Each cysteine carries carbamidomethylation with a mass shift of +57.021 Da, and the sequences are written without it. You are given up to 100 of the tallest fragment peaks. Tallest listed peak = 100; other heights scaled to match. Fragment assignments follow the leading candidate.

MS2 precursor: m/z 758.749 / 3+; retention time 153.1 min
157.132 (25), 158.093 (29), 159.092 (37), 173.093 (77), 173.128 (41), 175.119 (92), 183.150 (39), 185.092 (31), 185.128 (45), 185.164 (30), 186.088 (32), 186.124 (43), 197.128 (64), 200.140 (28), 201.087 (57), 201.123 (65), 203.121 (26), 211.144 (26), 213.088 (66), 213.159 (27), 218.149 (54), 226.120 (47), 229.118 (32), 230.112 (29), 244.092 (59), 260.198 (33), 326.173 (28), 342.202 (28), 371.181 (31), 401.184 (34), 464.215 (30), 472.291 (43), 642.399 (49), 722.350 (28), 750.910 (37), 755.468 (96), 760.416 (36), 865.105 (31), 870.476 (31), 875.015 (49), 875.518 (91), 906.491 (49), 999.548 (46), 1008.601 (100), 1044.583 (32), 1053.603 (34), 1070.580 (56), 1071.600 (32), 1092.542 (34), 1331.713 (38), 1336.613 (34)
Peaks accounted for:
* 175.119 = y1
* 472.291 = y4
* 642.399 = y6
* 755.468 = y7
* 999.548 = y9
* 1070.580 = y10
* 185.128 = b2
* 906.491 = b9
* 158.093 = y1-NH3
* 157.132 = a2
Leading candidate: LAPHISGMVANLAEDLGLPVTR - 90%
Modified residues: none; Matched intensity: 24%; Neutral mass: 2273.225 Da; Order taken from the database: L1-A2, P3-V9, A10-L12, E14-D15, G17-L18, P19-T21

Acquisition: The sample was sourced from Cupriavidus metallidurans CH34. Sample conditions: medium: Tris-buffered mineral salt medium with sodium gluconate. Proteins were cut into peptides with trypsin. Acquired on Orbitrap Exploris 480 with HCD.